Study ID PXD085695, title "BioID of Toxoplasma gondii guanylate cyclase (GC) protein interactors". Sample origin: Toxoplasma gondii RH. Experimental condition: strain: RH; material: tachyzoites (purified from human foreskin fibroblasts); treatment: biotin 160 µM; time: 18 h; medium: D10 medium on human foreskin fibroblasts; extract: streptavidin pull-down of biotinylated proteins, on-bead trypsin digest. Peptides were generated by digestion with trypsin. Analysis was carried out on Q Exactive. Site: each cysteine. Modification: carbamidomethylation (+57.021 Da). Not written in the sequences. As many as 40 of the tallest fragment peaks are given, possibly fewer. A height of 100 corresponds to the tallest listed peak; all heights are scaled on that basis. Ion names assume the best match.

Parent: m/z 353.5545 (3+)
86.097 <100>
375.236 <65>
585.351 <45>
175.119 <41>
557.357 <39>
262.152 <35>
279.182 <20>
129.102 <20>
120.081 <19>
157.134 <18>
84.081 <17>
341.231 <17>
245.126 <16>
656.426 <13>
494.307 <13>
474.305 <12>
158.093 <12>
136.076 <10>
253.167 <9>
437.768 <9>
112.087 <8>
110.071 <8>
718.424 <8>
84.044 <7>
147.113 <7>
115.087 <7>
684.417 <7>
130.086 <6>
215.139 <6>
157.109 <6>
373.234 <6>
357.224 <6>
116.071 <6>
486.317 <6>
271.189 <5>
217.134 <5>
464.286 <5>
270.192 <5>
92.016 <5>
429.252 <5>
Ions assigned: 86.097 [immonium L/I], 112.087 [immonium R-NH3], 120.081 [immonium F], 157.109 [y1-H2O], 157.134 [a2], 158.093 [y1-NH3], 175.119 [y1], 245.126 [y2-NH3], 262.152 [y2], 270.192 [int. LR], 341.231 [b3], 357.224 [y3-H2O], 375.236 [y3], 429.252 [y7-NH3²⁺], 437.768 [y7²⁺], 474.305 [y4], 494.307 [y8²⁺], 557.357 [a5], 585.351 [b5], 656.426 [a6], 684.417 [b6], 718.424 [y6]
Peptide: ALRPFVLSR
Confidence: 0.99
Mass error: +1.9 ppm
Intensity explained: 76%
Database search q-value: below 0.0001
Precursor neutral mass: 1057.642 Da
Residues the ladder does not order: P4-F5